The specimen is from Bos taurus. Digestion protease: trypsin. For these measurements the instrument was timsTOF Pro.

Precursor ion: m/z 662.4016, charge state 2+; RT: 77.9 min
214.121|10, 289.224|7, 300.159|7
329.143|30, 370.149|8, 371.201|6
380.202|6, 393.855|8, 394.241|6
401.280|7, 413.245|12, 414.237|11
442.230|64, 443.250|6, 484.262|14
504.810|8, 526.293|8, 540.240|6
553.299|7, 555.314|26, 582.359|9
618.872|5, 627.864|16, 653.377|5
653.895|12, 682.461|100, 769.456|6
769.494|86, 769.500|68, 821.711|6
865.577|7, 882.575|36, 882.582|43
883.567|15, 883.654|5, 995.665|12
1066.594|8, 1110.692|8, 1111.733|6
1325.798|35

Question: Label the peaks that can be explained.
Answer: y3 at 401.280 | y6 at 682.461 | y7 at 769.494 | y8 at 882.575 | y9 at 995.665 | y10 at 1110.692 | b3 at 214.121 | b4 at 329.143 | b5 at 442.230 | b6 at 555.314 | y11-H2O^2 at 582.359 | a5 at 414.237 | precursor-NH3^2 at 653.895

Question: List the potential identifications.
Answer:
1) AAADLLSPLALLR | 99%